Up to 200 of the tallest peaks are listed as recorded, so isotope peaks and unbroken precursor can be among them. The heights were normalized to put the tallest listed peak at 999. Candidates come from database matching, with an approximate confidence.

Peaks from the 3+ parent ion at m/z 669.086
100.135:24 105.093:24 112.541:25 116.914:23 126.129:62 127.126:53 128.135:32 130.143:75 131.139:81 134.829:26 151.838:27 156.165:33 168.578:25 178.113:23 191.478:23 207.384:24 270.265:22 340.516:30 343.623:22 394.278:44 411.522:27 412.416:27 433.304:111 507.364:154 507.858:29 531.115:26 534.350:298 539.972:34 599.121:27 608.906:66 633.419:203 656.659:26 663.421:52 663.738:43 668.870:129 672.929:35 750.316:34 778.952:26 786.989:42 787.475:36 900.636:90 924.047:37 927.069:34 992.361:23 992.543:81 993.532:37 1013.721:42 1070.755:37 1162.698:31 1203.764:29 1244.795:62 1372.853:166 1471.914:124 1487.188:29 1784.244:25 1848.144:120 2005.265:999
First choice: (+229.16)-K(+229.16)SLLIGC(+71.04)QVTGK(+229.16)
Probability: 99%
Next best: -
Modifications: a TMT 6/10/11-plex tag on the N-terminus, a TMT 6/10/11-plex tag on K1, propionamide on C7 and a TMT 6/10/11-plex tag on K12; Theoretical neutral mass: 2004.2374 Da; Explained intensity: 68%; From protein: ATP-sensitive inward rectifier potassium channel 10 (Kcnj10, Q9JM63); Taxon: Mus musculus; Order not fixed by the main ion series: K1-L3, G6-C7, G11-K12
Explained peaks:
2005.265 → parent
534.350 → y3
633.419 → y4
1372.853 → b8
507.364 → b5^2+
1471.914 → b9
433.304 → y2
900.636 → b4
992.543 → y7
131.139 → reporter ion
130.143 → reporter ion
1244.795 → b7
126.129 → reporter ion
127.126 → reporter ion
663.421 → parent-NH3^3+
394.278 → b3^2+
786.989 → b10^2+
1013.721 → b5
128.135 → reporter ion

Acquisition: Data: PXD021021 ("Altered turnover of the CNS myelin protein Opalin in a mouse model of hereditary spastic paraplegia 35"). The biological source of the sample is Mus musculus. The sample: material: brain myelin; mixed conditions: wild type and FA2H knockout at 6, 13 and 17 months. The protein sample was treated with trypsin for digestion. The mass spectrometer used for acquisition was LTQ Orbitrap Velos. These are deconvoluted peaks, so an ion of higher charge, the precursor included, can appear at its 1+ m/z.